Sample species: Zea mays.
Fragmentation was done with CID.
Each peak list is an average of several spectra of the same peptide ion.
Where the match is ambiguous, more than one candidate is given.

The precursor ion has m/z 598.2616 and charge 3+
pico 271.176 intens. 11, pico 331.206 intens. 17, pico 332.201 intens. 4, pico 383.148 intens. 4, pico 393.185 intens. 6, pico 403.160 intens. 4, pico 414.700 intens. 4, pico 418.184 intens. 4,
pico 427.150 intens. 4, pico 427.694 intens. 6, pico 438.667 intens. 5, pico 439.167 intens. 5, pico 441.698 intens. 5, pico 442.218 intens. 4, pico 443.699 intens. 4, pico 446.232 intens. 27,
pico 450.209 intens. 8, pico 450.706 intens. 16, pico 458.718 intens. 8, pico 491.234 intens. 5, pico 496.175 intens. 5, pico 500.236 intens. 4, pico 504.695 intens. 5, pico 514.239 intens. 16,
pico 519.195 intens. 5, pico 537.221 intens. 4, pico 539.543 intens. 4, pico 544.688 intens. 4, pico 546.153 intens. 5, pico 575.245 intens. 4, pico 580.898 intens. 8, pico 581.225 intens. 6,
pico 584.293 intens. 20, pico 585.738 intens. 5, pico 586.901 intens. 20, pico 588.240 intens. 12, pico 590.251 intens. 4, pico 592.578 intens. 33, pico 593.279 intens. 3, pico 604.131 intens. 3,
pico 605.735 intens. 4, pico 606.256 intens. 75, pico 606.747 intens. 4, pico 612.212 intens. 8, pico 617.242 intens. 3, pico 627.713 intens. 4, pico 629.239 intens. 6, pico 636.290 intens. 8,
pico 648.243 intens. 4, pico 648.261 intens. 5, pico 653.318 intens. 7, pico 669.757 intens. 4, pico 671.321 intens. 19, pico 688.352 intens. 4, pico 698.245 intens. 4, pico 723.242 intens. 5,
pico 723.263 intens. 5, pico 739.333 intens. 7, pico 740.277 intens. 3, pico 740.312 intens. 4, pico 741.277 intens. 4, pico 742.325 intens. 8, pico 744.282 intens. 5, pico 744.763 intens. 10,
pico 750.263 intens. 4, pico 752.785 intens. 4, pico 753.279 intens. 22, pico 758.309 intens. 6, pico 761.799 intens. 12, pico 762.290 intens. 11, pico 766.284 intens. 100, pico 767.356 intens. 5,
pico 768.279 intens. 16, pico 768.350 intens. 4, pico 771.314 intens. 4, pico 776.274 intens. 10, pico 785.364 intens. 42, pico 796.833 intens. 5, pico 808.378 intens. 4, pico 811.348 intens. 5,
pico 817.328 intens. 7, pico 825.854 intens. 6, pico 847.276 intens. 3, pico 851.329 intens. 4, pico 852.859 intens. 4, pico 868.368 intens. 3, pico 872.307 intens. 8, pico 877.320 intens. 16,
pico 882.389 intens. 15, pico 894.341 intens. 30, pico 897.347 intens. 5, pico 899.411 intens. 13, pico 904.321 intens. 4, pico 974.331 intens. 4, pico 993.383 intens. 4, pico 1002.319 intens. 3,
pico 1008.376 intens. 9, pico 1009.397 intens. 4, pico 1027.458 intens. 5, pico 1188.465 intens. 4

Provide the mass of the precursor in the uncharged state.
(m/z − 1.00728) × 3 = 1791.763 Da.

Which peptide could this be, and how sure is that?
AAKPSESNNQC[Carbamidomethyl]C[Carbamidomethyl]DGVR, very strong, 99%

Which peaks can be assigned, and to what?
271.176 b3
331.206 y3
393.185 b8 2+
438.667 y7-H2O 2+
439.167 y7-NH3 2+
441.698 b9-NH3 2+
442.218 internal KPSE
446.232 y4
450.209 b9 2+
496.175 y8-NH3 2+
504.695 y8 2+
514.239 b10 2+
584.293 b6
585.738 b11-NH3 2+
588.240 y5-H2O
592.578 precursor-NH3 3+
606.256 y5
629.239 internal PSESNN
653.318 b7-H2O
669.757 y11 2+
671.321 b7
723.263 b13-NH3 2+
752.785 y13-H2O 2+
753.279 y13-NH3 2+
761.799 y13 2+
762.290 y13 2+ isotope
766.284 y6
767.356 b8-H2O
768.350 b8-NH3
785.364 b8
817.328 y14-NH3 2+
825.854 y14 2+
852.859 y15-NH3 2+
877.320 y7-NH3
882.389 b9-NH3
894.341 y7
899.411 b9
1008.376 y8
1009.397 y8 isotope
1027.458 b10

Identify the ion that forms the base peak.
The ion y6 gives the peak at m/z 766.284; it corresponds to the last 6 residues (CCDGVR), charge 1+.

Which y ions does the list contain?
y3, y4, y5, y6, y7, y8, y11, y13 and y14.